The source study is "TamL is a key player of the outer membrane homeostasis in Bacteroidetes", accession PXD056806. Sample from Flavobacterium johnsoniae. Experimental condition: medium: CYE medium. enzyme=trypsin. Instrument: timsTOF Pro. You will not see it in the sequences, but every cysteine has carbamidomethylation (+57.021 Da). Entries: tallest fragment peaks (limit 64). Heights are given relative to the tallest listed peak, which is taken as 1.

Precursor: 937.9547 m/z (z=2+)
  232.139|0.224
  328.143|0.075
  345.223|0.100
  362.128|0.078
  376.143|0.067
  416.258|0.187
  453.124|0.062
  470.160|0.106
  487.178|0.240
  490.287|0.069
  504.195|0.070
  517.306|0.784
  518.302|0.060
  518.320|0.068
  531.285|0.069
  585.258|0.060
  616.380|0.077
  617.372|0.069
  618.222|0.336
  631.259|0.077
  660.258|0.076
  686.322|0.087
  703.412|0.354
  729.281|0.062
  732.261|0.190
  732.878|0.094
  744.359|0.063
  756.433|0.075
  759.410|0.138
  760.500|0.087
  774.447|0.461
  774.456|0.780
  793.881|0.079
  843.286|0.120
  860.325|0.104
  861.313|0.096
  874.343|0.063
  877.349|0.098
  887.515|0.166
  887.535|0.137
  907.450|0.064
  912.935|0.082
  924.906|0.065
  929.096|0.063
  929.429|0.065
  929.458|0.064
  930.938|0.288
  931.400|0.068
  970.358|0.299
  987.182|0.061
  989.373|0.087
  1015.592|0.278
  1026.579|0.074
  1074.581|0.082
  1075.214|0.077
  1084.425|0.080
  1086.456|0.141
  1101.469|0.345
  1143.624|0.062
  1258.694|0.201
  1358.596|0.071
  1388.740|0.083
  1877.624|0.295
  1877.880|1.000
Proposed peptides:
- DNEQMNQQIASVTALGR, secure
Modifications: none
Molecular formula: C75H127N25O29S
Theoretical neutral mass: 1873.8952 Da
Bonds covered: 12 of 16
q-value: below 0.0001
Observed mass: 1873.895 Da
Ions assigned: 232.139 -> y2, 345.223 -> y3, 416.258 -> y4, 470.160 -> b4-NH3, 487.178 -> b4, 517.306 -> y5, 616.380 -> y6, 618.222 -> b5, 703.412 -> y7, 732.261 -> b6, 756.433 -> y8-H2O, 774.447 -> y8, 843.286 -> b7-NH3, 860.325 -> b7, 887.535 -> y9, 929.429 -> p-NH3^2, 970.358 -> b8-H2O, 1015.592 -> y10, 1084.425 -> b9-NH3, 1101.469 -> b9, 1358.596 -> b12, 1388.740 -> y13